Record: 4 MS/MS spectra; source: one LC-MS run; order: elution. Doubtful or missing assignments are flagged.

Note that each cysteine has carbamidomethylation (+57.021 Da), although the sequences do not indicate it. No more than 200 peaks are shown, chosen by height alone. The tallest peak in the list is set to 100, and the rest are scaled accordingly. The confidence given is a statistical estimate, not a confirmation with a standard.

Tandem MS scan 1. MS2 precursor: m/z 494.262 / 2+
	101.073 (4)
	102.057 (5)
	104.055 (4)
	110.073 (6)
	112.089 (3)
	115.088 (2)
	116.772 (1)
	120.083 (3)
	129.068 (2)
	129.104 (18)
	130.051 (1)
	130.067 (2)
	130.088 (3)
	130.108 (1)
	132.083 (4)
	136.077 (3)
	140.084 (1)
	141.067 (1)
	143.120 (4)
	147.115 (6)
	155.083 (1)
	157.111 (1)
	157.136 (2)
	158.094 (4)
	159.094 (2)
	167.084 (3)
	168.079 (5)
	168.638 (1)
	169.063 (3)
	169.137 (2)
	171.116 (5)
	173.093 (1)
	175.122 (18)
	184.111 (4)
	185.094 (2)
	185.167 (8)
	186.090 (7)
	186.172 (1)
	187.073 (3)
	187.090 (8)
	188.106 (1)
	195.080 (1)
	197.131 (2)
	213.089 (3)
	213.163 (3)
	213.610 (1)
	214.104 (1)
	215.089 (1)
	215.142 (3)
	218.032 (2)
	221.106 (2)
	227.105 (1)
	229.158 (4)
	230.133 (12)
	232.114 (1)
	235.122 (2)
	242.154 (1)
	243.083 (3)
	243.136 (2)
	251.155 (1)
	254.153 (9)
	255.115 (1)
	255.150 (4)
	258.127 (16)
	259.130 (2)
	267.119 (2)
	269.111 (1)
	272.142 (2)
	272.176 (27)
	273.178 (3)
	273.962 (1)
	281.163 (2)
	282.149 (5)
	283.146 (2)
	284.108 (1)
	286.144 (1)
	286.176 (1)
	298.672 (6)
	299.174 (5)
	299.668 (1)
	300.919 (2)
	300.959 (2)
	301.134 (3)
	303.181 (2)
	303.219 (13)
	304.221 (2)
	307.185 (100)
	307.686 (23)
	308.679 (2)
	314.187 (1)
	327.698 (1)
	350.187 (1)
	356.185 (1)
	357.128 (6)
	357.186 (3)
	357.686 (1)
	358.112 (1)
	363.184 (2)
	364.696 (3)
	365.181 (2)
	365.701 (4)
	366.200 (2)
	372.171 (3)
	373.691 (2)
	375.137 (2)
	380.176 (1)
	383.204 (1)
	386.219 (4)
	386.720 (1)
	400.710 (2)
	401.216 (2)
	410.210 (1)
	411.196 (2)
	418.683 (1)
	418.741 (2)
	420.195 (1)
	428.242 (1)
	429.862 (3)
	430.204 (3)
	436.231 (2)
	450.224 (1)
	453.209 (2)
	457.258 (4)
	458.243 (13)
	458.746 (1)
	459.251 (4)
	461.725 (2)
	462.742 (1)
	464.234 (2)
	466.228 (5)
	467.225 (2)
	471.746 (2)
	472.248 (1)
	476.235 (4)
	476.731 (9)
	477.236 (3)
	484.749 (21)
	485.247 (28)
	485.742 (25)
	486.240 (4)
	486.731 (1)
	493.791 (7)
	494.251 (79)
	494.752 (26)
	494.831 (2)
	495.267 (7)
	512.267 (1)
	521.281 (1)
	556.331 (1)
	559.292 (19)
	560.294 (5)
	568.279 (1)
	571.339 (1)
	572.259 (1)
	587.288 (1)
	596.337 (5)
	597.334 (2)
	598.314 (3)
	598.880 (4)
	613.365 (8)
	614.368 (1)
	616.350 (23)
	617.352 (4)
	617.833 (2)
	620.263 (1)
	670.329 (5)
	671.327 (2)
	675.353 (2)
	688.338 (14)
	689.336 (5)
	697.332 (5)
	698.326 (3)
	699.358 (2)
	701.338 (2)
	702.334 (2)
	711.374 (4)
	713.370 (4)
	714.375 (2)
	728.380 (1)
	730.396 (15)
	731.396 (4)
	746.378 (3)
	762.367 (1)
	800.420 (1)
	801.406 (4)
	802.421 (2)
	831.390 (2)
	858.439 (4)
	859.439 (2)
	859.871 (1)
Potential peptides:
#1 QGIETGEPR with an M+1 precursor, probability 85%
Peak identities:
ion	m/z
y1	175.122
y2	272.176
y3	401.216
y4	458.243
y5	559.292
y6	688.338
y8	858.439
b2	186.090
y1-H2O	157.111
y2-NH3	255.150
y6-H2O	670.329
b2-H2O	168.079
b2-NH3	169.063
b3-H2O	281.163
b3-NH3	282.149
b4-H2O	410.210
b4-NH3	411.196
b6-H2O	568.279
b7-H2O	697.332
a1	101.073
a2	158.094
p-H2O^2	484.749
p-NH3^2	485.247
immonium E	102.057
immonium R-NH3	112.089
y2 13C	273.178
y4 13C	459.251
y5 13C	560.294
y6-H2O 13C	671.327
y6 13C	689.336
y8 13C	859.439

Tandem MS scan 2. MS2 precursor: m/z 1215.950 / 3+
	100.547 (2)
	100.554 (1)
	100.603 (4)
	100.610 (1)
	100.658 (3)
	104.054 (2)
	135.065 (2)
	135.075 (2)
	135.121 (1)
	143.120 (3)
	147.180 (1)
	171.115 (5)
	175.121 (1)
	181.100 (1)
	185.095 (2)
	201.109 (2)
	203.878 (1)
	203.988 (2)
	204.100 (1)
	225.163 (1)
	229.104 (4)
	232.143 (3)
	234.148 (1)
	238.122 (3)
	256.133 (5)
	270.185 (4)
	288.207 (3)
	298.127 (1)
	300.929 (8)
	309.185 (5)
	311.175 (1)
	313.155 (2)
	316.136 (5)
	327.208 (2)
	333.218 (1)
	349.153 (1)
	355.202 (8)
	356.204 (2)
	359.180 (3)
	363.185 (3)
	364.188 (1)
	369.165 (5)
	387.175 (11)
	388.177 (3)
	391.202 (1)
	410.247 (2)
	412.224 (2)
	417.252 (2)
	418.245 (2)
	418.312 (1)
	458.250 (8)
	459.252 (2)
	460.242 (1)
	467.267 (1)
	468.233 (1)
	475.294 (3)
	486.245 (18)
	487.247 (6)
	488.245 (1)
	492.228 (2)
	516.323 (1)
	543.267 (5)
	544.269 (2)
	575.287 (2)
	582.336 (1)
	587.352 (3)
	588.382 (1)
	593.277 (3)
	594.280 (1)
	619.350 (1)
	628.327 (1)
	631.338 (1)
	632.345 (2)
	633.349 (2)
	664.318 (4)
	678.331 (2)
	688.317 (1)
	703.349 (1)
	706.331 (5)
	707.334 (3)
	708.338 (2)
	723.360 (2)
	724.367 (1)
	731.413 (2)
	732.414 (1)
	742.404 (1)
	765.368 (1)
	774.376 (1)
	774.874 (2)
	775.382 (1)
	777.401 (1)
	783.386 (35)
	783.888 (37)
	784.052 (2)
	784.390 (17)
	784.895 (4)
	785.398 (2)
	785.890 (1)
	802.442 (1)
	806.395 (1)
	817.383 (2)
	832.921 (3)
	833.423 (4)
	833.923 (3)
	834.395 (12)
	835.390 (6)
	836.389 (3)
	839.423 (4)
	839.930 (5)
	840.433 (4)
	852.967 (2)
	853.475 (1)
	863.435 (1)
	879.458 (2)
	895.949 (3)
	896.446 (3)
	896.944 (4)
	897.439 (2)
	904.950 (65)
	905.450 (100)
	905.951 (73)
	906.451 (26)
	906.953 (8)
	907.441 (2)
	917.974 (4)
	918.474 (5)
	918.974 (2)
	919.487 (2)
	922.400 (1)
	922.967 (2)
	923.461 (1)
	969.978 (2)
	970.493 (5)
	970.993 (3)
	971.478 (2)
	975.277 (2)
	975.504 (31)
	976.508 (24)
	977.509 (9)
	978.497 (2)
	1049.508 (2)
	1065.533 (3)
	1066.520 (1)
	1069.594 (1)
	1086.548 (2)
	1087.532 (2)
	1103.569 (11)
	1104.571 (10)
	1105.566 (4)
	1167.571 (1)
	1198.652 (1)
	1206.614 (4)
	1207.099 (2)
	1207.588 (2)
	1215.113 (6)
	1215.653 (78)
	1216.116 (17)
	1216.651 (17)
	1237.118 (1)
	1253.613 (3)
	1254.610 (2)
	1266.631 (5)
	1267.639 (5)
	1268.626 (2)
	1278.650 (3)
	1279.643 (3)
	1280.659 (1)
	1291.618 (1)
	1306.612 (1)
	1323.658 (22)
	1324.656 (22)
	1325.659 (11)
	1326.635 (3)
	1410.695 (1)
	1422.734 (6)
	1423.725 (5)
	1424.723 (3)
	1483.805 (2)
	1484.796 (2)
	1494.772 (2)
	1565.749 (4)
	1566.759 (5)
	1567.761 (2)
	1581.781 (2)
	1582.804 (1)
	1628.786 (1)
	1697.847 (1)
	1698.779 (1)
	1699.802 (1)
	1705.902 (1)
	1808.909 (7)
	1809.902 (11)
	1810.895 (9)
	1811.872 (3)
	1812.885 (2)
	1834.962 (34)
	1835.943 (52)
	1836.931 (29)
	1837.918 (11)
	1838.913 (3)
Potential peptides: unknown

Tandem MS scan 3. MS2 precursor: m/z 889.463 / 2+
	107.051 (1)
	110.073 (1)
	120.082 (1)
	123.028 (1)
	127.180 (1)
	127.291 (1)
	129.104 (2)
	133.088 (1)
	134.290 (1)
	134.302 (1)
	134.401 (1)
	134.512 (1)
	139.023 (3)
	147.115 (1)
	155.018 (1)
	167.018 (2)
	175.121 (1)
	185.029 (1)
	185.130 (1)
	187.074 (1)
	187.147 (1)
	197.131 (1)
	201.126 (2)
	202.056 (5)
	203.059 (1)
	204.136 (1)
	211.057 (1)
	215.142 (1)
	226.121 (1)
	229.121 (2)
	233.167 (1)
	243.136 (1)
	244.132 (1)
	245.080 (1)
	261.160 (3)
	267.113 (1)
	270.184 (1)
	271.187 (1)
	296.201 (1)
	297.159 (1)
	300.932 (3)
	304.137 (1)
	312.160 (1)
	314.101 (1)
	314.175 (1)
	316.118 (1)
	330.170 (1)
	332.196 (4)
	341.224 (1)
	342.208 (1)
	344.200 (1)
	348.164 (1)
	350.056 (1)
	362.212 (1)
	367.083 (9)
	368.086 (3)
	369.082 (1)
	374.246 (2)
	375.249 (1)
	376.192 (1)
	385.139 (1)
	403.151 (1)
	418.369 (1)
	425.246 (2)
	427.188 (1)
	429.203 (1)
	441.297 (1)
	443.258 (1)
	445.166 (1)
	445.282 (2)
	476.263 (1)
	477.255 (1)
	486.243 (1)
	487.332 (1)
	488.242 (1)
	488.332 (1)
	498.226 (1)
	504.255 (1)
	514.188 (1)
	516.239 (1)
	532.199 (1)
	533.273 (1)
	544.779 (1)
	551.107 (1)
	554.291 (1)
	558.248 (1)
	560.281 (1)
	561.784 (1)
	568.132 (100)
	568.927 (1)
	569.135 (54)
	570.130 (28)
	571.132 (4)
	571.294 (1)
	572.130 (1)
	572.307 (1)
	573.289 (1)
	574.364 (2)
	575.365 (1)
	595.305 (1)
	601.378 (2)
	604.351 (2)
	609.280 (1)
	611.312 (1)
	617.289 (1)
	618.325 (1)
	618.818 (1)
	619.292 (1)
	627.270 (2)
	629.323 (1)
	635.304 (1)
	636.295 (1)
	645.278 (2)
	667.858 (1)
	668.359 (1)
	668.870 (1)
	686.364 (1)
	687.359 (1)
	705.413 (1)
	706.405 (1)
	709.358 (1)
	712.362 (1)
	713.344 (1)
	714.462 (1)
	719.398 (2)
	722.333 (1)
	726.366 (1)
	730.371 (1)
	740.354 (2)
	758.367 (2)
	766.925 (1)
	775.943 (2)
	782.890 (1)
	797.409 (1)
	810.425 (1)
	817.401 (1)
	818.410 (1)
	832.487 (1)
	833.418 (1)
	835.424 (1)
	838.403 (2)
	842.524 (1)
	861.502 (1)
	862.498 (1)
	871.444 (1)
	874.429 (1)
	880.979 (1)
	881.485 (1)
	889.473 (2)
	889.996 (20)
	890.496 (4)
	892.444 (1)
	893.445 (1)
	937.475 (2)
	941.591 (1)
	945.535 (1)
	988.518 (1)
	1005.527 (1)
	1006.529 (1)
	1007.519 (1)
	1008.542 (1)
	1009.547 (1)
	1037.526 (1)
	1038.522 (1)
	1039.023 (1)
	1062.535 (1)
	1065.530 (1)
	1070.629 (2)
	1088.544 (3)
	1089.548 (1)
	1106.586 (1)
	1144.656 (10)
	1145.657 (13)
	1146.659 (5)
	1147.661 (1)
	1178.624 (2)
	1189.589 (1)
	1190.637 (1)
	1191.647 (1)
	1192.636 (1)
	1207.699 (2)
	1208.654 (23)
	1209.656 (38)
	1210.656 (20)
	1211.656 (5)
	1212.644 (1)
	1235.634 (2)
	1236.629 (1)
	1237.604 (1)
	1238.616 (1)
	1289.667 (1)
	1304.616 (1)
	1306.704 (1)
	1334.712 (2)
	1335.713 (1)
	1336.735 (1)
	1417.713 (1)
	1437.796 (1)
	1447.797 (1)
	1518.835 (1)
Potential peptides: unidentified

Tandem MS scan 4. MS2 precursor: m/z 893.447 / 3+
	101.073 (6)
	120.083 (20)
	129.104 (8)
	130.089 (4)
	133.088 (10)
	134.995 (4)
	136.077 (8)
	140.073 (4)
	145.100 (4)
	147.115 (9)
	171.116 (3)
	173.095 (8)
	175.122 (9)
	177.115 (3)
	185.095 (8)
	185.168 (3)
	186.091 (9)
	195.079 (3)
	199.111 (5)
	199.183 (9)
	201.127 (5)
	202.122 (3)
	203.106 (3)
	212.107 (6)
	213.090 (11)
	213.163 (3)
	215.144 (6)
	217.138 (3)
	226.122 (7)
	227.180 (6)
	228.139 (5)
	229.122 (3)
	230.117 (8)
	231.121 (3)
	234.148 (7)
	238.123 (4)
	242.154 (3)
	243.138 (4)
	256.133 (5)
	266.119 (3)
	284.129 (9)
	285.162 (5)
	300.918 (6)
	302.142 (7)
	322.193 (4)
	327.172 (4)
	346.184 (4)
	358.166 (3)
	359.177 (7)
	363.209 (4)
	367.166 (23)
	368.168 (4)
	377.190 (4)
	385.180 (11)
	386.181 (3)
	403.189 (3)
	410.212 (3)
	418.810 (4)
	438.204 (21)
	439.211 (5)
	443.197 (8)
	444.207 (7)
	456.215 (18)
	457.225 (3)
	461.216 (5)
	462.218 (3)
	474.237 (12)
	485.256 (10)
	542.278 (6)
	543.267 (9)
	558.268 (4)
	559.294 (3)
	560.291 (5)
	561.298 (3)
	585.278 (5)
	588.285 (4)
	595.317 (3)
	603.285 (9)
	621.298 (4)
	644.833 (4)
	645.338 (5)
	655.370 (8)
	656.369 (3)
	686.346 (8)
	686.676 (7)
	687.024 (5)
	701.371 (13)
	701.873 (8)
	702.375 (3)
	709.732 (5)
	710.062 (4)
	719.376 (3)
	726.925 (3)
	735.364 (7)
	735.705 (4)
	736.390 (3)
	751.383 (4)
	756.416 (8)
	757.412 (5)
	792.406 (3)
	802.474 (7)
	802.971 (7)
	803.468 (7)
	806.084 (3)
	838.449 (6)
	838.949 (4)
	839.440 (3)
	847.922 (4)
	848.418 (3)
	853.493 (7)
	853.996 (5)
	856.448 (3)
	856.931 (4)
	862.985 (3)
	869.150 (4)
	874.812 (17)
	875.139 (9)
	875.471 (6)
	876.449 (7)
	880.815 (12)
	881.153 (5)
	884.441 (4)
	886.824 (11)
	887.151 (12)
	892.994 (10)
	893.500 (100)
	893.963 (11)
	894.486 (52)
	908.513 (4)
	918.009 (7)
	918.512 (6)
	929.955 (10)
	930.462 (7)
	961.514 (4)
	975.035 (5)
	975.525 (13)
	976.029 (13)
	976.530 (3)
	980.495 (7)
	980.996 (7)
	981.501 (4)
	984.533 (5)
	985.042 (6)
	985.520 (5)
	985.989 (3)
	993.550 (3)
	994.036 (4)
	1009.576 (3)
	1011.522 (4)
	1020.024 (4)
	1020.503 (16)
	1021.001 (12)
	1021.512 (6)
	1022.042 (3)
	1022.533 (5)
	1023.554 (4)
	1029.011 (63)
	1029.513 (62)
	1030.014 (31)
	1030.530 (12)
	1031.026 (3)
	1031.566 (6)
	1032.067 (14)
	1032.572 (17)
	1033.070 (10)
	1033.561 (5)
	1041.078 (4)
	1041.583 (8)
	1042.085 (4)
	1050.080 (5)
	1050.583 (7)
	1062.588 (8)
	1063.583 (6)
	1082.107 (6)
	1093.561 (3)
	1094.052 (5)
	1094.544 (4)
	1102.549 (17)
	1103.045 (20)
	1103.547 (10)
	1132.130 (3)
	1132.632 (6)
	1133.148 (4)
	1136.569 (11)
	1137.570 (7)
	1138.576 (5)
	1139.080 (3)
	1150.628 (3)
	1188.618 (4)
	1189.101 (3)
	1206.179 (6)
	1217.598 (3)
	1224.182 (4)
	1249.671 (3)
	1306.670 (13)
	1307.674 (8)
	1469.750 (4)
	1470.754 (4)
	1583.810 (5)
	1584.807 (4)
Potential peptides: none found

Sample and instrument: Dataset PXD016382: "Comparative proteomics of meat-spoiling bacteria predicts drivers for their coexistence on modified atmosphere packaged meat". The sample: material: bacterial cells; medium: meat simulation medium; time: exponential growth phase. The protein sample was treated with trypsin for digestion. Spectra were recorded on Q Exactive HF-X using HCD fragmentation.